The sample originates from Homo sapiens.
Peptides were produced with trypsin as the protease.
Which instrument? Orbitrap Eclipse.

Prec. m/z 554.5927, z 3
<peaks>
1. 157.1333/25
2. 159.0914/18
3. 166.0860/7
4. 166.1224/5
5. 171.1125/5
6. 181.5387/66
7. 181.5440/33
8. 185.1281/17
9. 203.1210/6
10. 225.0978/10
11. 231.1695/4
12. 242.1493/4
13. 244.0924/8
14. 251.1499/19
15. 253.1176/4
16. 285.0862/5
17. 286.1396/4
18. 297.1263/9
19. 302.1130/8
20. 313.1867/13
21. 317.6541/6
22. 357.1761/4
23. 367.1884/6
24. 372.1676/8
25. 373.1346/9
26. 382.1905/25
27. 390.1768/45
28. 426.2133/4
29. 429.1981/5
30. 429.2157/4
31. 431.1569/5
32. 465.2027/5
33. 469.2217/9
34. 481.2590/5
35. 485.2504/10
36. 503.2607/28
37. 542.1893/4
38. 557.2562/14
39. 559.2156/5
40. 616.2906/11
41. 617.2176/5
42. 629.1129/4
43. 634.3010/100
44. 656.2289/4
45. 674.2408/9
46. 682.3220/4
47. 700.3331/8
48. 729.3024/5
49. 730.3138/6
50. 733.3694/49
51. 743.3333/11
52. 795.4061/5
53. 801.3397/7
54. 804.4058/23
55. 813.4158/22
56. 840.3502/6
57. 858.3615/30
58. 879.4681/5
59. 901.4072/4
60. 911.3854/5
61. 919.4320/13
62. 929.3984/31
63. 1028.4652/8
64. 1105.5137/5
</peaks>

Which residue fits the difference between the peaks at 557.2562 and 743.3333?
Measured gap 186.0771 versus residue mass 186.0793: a match to tryptophan (W).

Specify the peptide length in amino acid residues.
Number of residues: 14.

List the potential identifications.
ALQDEWDAVMLHSF
Confidence: near certain, 99%

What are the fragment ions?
{"y1+": 166.0860, "y2+": 253.1176, "y3+": 390.1768, "y4+": 503.2607, "y5+": 634.3010, "y5++": 317.6541, "y6+": 733.3694, "y6++": 367.1884, "y7+": 804.4058, "y8+": 919.4320, "y9+": 1105.5137, "b2+": 185.1281, "b3+": 313.1867, "b5+": 557.2562, "b6+": 743.3333, "b7+": 858.3615, "b8+": 929.3984, "b9+": 1028.4652, "y3-H2O+": 372.1676, "y4-H2O+": 485.2504, "y5-H2O+": 616.2906, "y12-H2O++": 730.3138, "b7-H2O+": 840.3502, "b8-H2O+": 911.3854, "a2+": 157.1333, "a8+": 901.4072, "AV internal": 171.1125, "HS internal": 225.0978, "LQ internal": 242.1493, "QD internal": 244.0924, "LH internal": 251.1499, "DAV internal": 286.1396, "WD internal": 302.1130, "LQD internal": 357.1761, "QDE internal": 373.1346, "MLH internal": 382.1905, "DEW internal": 431.1569, "MLHS internal": 469.2217, "VMLH internal": 481.2590, "QDEW internal": 559.2156, "imm(W)": 159.0914}

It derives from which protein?
Pre-mRNA-processing factor 19 (PRPF19, Q9UMS4), residues 77 to 90.

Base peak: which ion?
mz=634.3010; ion=y5+; description=the last 5 residues (MLHSF), charge 1+

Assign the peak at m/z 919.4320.
m/z 919.4320 corresponds to y8+, i.e. the last 8 residues (DAVMLHSF), charge 1+.

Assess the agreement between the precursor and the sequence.
Calculated m/z: 554.5925; error: +0.4 ppm.